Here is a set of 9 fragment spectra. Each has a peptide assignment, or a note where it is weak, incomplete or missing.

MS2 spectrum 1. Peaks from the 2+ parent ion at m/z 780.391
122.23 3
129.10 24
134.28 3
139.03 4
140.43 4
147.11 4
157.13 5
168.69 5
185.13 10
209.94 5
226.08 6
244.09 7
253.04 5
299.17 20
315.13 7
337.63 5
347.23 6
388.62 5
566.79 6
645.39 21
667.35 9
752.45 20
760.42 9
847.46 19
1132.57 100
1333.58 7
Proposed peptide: IANEPGMSN[Deamidated]AVQSIK
Reliability: 0.98
Alternatives: none found
Species: Trichoplusia ni
Fragment annotation:
122.23 3 unknown
129.10 24 y1-H2O
134.28 3 unknown
139.03 4 unknown
140.43 4 unknown
147.11 4 y1
157.13 5 a2
168.69 5 unknown
185.13 10 b2
209.94 5 unknown
226.08 6 int(NE-H2O)
244.09 7 int(NE)
253.04 5 unknown
299.17 20 b3
315.13 7 int(ANE)
337.63 5 unknown
347.23 6 y3
388.62 5 unknown
566.79 6 y11 2+
645.39 21 y6
667.35 9 unknown
752.45 20 unknown
760.42 9 y7
847.46 19 y8
1132.57 100 y11
1333.58 7 unknown

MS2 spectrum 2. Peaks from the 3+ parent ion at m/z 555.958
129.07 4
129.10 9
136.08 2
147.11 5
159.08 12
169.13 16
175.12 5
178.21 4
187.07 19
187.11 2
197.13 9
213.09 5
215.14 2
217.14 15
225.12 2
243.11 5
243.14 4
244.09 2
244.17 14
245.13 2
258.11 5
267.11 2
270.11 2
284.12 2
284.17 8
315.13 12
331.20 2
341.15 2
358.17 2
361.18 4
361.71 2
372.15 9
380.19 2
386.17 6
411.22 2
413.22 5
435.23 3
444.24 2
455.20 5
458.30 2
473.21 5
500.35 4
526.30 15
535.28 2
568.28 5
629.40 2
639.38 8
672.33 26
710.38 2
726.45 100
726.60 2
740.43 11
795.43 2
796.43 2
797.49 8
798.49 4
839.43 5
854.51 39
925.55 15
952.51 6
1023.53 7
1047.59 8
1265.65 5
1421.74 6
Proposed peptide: LMGVNQAIEHN[Deamidated]TLPK
Reliability: 0.90
Alternatives: none found
Species: Trichoplusia ni
Fragment annotation:
129.07 4 unknown
129.10 9 y1-H2O
136.08 2 unknown
147.11 5 y1
159.08 12 unknown
169.13 16 unknown
175.12 5 unknown
178.21 4 unknown
187.07 19 unknown
187.11 2 unknown
197.13 9 unknown
213.09 5 unknown
215.14 2 unknown
217.14 15 a2
225.12 2 unknown
243.11 5 unknown
243.14 4 unknown
244.09 2 unknown
244.17 14 y2
245.13 2 b2
258.11 5 unknown
267.11 2 unknown
270.11 2 unknown
284.12 2 unknown
284.17 8 unknown
315.13 12 unknown
331.20 2 unknown
341.15 2 unknown
358.17 2 unknown
361.18 4 unknown
361.71 2 unknown
372.15 9 unknown
380.19 2 unknown
386.17 6 unknown
411.22 2 unknown
413.22 5 unknown
435.23 3 unknown
444.24 2 unknown
455.20 5 unknown
458.30 2 y4
473.21 5 unknown
500.35 4 unknown
526.30 15 unknown
535.28 2 unknown
568.28 5 unknown
629.40 2 unknown
639.38 8 unknown
672.33 26 unknown
710.38 2 y6
726.45 100 unknown
726.60 2 unknown
740.43 11 unknown
795.43 2 unknown
796.43 2 unknown
797.49 8 unknown
798.49 4 unknown
839.43 5 y7
854.51 39 unknown
925.55 15 unknown
952.51 6 y8
1023.53 7 unknown
1047.59 8 unknown
1265.65 5 y11
1421.74 6 y13

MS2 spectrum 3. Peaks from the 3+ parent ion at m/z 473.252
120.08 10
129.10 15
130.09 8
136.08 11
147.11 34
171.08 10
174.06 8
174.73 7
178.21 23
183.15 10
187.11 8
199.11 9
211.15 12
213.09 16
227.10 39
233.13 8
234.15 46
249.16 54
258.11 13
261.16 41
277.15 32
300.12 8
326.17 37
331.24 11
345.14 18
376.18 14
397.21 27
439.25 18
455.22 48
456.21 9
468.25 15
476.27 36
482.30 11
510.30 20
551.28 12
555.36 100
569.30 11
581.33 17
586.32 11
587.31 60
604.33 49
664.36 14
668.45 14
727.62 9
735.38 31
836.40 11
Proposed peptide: LPEVAATMQELSK with an M+1 precursor
Reliability: 0.99
Alternatives: none found
Species: Trichoplusia ni
Fragment annotation:
120.08 10 unknown
129.10 15 y1-H2O
130.09 8 y1-NH3
136.08 11 unknown
147.11 34 y1
171.08 10 unknown
174.06 8 unknown
174.73 7 unknown
178.21 23 unknown
183.15 10 a2
187.11 8 unknown
199.11 9 unknown
211.15 12 b2
213.09 16 unknown
227.10 39 unknown
233.13 8 unknown
234.15 46 y2
249.16 54 unknown
258.11 13 unknown
261.16 41 unknown
277.15 32 unknown
300.12 8 unknown
326.17 37 int(PEV)
331.24 11 unknown
345.14 18 unknown
376.18 14 unknown
397.21 27 int(PEVA)
439.25 18 b4
455.22 48 unknown
456.21 9 unknown
468.25 15 int(PEVAA)
476.27 36 y4
482.30 11 a5
510.30 20 b5
551.28 12 unknown
555.36 100 unknown
569.30 11 unknown
581.33 17 b6
586.32 11 y5-H2O
587.31 60 y5-NH3
604.33 49 y5
664.36 14 b7-H2O
668.45 14 unknown
727.62 9 unknown
735.38 31 y6
836.40 11 y7

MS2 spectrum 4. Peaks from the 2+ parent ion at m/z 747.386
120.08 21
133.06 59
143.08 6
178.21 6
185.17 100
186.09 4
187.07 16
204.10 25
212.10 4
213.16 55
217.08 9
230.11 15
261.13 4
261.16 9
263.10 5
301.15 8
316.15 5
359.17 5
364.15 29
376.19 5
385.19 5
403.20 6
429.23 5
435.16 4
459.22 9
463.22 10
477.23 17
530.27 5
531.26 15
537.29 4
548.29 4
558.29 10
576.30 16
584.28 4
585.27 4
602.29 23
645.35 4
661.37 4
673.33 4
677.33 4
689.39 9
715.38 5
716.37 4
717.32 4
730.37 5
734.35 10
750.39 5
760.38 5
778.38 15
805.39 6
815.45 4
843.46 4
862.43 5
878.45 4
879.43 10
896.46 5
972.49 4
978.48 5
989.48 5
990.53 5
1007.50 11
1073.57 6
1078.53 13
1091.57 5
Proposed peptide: IVTDFLAT[Dehydrated]FTQAAN
Reliability: 0.60
Alternatives: IVTDFLATFT[Dehydrated]QAAN (prob. 0.30)
Species: Trichoplusia ni
Fragment annotation (first sequence):
120.08 21 immonium F
133.06 59 y1
143.08 6 int(AA)
178.21 6 unknown
185.17 100 a2
186.09 4 y2-H2O
187.07 16 y2-NH3
204.10 25 y2
212.10 4 int(TQ-H2O)
213.16 55 b2
217.08 9 int(TD)
230.11 15 int(TQ)
261.13 4 unknown
261.16 9 int(FL)
263.10 5 int(DF)
301.15 8 int(TQA)
316.15 5 int(VTD)
359.17 5 unknown
364.15 29 int(TDF)
376.19 5 int(DFL)
385.19 5 y4-H2O
403.20 6 y4
429.23 5 b4
435.16 4 unknown
459.22 9 unknown
463.22 10 int(VTDF)
477.23 17 unknown
530.27 5 unknown
531.26 15 unknown
537.29 4 unknown
548.29 4 unknown
558.29 10 b5-H2O
576.30 16 b5
584.28 4 unknown
585.27 4 unknown
602.29 23 unknown
645.35 4 unknown
661.37 4 unknown
673.33 4 unknown
677.33 4 unknown
689.39 9 b6
715.38 5 unknown
716.37 4 unknown
717.32 4 y7-NH3
730.37 5 unknown
734.35 10 y7
750.39 5 unknown
760.38 5 unknown
778.38 15 unknown
805.39 6 y8
815.45 4 unknown
843.46 4 b8
862.43 5 unknown
878.45 4 unknown
879.43 10 unknown
896.46 5 unknown
972.49 4 unknown
978.48 5 unknown
989.48 5 unknown
990.53 5 b9
1007.50 11 unknown
1073.57 6 b10-H2O
1078.53 13 unknown
1091.57 5 b10

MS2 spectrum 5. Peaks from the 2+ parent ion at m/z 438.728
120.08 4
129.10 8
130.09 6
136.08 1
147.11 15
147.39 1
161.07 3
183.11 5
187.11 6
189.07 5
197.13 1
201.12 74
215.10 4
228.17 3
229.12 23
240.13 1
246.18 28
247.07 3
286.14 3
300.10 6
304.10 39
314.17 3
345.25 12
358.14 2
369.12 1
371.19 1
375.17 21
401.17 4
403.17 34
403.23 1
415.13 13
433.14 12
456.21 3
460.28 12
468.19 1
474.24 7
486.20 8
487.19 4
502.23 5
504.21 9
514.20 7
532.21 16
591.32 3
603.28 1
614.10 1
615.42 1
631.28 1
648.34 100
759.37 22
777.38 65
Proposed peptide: VEGMDVVK
Reliability: 0.99
Alternatives: none found
Cleavage: one end was not made by the enzyme
Fragment annotation:
120.08 4 unknown
129.10 8 y1-H2O
130.09 6 y1-NH3
136.08 1 unknown
147.11 15 y1
147.39 1 unknown
161.07 3 int(GM-CO)
183.11 5 unknown
187.11 6 int(DV-CO)
189.07 5 int(GM)
197.13 1 unknown
201.12 74 a2
215.10 4 int(DV)
228.17 3 y2-H2O
229.12 23 b2
240.13 1 unknown
246.18 28 y2
247.07 3 int(MD)
286.14 3 b3
300.10 6 unknown
304.10 39 int(GMD)
314.17 3 int(DVV)
345.25 12 y3
358.14 2 unknown
369.12 1 unknown
371.19 1 unknown
375.17 21 unknown
401.17 4 unknown
403.17 34 int(GMDV)
403.23 1 unknown
415.13 13 unknown
433.14 12 int(EGMD)
456.21 3 unknown
460.28 12 y4
468.19 1 unknown
474.24 7 unknown
486.20 8 unknown
487.19 4 unknown
502.23 5 unknown
504.21 9 a5
514.20 7 b5-H2O
532.21 16 b5
591.32 3 y5
603.28 1 a6
614.10 1 unknown
615.42 1 unknown
631.28 1 b6
648.34 100 y6
759.37 22 y7-H2O
777.38 65 y7

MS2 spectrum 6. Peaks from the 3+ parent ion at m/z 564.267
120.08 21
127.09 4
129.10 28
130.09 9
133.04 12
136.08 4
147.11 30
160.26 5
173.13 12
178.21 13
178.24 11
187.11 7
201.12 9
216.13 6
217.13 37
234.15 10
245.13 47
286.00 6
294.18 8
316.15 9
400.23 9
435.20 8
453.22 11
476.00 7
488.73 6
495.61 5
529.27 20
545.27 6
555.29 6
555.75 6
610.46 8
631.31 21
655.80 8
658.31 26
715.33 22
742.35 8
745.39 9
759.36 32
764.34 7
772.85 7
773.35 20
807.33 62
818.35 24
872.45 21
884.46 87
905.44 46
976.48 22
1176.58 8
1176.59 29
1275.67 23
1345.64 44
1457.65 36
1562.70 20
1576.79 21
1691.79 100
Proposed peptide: RATAEEC[Carbamidomethyl]LQSSYFK with an M+1 precursor
Reliability: 0.99
Alternatives: none found
Fragment annotation:
120.08 21 immonium F
127.09 4 unknown
129.10 28 y1-H2O
130.09 9 y1-NH3
133.04 12 immonium C(cam)
136.08 4 immonium Y
147.11 30 y1
160.26 5 unknown
173.13 12 unknown
178.21 13 unknown
178.24 11 unknown
187.11 7 unknown
201.12 9 unknown
216.13 6 unknown
217.13 37 unknown
234.15 10 unknown
245.13 47 unknown
286.00 6 unknown
294.18 8 y2
316.15 9 unknown
400.23 9 b4
435.20 8 unknown
453.22 11 unknown
476.00 7 unknown
488.73 6 unknown
495.61 5 unknown
529.27 20 b5
545.27 6 unknown
555.29 6 unknown
555.75 6 unknown
610.46 8 unknown
631.31 21 y5
655.80 8 unknown
658.31 26 b6
715.33 22 unknown
742.35 8 unknown
745.39 9 unknown
759.36 32 unknown
764.34 7 unknown
772.85 7 unknown
773.35 20 unknown
807.33 62 unknown
818.35 24 b7
872.45 21 y7
884.46 87 unknown
905.44 46 unknown
976.48 22 unknown
1176.58 8 unknown
1176.59 29 unknown
1275.67 23 unknown
1345.64 44 unknown
1457.65 36 unknown
1562.70 20 unknown
1576.79 21 unknown
1691.79 100 unknown

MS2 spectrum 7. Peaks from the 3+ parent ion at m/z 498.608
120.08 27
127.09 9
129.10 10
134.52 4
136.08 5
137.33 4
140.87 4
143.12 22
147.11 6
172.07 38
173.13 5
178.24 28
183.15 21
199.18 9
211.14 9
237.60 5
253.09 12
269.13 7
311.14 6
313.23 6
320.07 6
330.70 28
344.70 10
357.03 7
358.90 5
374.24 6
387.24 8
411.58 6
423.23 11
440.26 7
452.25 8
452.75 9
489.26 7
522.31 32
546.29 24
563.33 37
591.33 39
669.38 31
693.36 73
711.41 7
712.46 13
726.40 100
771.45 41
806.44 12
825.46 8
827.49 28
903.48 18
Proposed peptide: HDKPLPLFGN[Deamidated]NLK
Reliability: 0.95
Alternatives: none found
Species: Trichoplusia ni
Fragment annotation:
120.08 27 immonium F
127.09 9 unknown
129.10 10 y1-H2O
134.52 4 unknown
136.08 5 unknown
137.33 4 unknown
140.87 4 unknown
143.12 22 unknown
147.11 6 y1
172.07 38 unknown
173.13 5 unknown
178.24 28 unknown
183.15 21 unknown
199.18 9 unknown
211.14 9 unknown
237.60 5 unknown
253.09 12 b2
269.13 7 unknown
311.14 6 unknown
313.23 6 unknown
320.07 6 unknown
330.70 28 unknown
344.70 10 b6 2+
357.03 7 unknown
358.90 5 unknown
374.24 6 y3
387.24 8 unknown
411.58 6 unknown
423.23 11 unknown
440.26 7 unknown
452.25 8 y8 2+
452.75 9 y8 2+ isotope
489.26 7 y4
522.31 32 unknown
546.29 24 y5
563.33 37 a5
591.33 39 b5
669.38 31 unknown
693.36 73 y6
711.41 7 unknown
712.46 13 unknown
726.40 100 unknown
771.45 41 unknown
806.44 12 y7
825.46 8 unknown
827.49 28 unknown
903.48 18 y8

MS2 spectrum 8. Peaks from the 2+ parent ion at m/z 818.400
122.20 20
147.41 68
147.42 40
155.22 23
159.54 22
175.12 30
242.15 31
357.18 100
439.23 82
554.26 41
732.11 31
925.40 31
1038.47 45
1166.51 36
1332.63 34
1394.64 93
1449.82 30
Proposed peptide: LQDLQLQQDN[Deamidated]YTR
Reliability: 0.99
Alternatives: none found
Species: Trichoplusia ni
Fragment annotation:
122.20 20 unknown
147.41 68 unknown
147.42 40 unknown
155.22 23 unknown
159.54 22 unknown
175.12 30 y1
242.15 31 b2
357.18 100 b3
439.23 82 y3
554.26 41 y4
732.11 31 unknown
925.40 31 y7
1038.47 45 y8
1166.51 36 unknown
1332.63 34 unknown
1394.64 93 y11
1449.82 30 unknown

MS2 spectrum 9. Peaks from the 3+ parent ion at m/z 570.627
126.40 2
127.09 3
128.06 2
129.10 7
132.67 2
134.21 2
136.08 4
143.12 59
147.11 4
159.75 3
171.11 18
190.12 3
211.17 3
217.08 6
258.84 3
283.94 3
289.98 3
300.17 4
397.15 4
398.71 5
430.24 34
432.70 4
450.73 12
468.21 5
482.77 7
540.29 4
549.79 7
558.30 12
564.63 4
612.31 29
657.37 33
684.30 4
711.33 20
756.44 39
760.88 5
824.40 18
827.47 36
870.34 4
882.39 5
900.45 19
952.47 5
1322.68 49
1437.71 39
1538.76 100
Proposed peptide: GLTDVSGDHAVVQPGTR with an M+1 precursor
Reliability: 0.99
Alternatives: none found
Species: Trichoplusia ni
Fragment annotation:
126.40 2 unknown
127.09 3 unknown
128.06 2 unknown
129.10 7 unknown
132.67 2 unknown
134.21 2 unknown
136.08 4 unknown
143.12 59 a2
147.11 4 unknown
159.75 3 unknown
171.11 18 b2
190.12 3 unknown
211.17 3 unknown
217.08 6 int(TD)
258.84 3 unknown
283.94 3 unknown
289.98 3 unknown
300.17 4 unknown
397.15 4 int(SGDH)
398.71 5 unknown
430.24 34 y4
432.70 4 b9-H2O 2+
450.73 12 unknown
468.21 5 b10-H2O 2+
482.77 7 y9 2+
540.29 4 y10 2+
549.79 7 unknown
558.30 12 y5
564.63 4 prec-NH3 3+
612.31 29 y12 2+
657.37 33 y6
684.30 4 unknown
711.33 20 unknown
756.44 39 y7
760.88 5 y15-H2O 2+
824.40 18 unknown
827.47 36 y8
870.34 4 unknown
882.39 5 b9
900.45 19 unknown
952.47 5 unknown
1322.68 49 y13
1437.71 39 y14
1538.76 100 y15

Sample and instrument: Species in the dataset: Spodoptera frugiperda and Trichoplusia ni. The peptides come from proteins digested with trypsin. Peaks come from MaxQuant's processed lists, in which most multiply charged fragments are given as 1+.